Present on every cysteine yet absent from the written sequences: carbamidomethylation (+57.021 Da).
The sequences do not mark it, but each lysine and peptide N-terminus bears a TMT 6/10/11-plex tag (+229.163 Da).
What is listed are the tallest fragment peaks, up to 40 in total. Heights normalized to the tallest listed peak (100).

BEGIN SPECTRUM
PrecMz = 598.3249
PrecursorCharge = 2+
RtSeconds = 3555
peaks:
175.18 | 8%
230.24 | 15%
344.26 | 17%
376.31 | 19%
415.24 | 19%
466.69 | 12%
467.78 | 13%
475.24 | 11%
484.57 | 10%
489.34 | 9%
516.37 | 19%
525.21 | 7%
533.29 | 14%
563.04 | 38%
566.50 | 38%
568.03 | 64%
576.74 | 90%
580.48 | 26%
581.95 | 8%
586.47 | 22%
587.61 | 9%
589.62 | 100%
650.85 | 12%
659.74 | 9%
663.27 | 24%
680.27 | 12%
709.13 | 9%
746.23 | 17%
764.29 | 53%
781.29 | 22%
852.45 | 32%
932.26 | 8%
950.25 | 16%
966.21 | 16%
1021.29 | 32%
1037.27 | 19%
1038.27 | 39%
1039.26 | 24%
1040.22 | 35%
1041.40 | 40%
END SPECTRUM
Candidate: NATFTWAR, 99%
Chemical formula: C52[13C]4H83N14[15N]O14 | Monoisotopic mass: 1194.6348 Da | Precursor error: +0.3 ppm | Explained intensity: 40% | Bond coverage: 7 of 7 | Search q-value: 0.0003 | Species: Homo sapiens | Neutral mass: 1194.635 Da
Peaks accounted for: {"precursor-18^2": 589.62, "b5": 764.29, "b7": 1021.29, "y7": 852.45, "b4": 663.27, "y6": 781.29, "b3": 516.37, "b2": 415.24, "b1": 344.26, "b5-18": 746.23, "b6": 950.25, "y4": 533.29, "y5": 680.27, "b6-18": 932.26, "y1": 175.18}

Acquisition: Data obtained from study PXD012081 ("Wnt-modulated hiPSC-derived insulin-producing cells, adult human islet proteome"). The material is from Homo sapiens. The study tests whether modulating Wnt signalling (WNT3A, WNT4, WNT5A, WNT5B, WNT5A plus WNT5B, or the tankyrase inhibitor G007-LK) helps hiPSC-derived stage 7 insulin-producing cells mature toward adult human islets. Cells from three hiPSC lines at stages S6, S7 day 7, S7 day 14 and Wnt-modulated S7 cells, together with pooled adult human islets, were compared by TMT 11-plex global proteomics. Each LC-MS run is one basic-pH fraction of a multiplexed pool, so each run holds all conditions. Sample conditions: run type: fraction series; material: hiPSC-derived pancreatic endocrine cells and adult pancreatic islets (mixed in TMT pool); extract: basic pH reversed-phase peptide fraction. Proteolytic enzyme: trypsin. Data were collected with CID fragmentation on Orbitrap Fusion. Fragment m/z values are accurate only to about 0.5.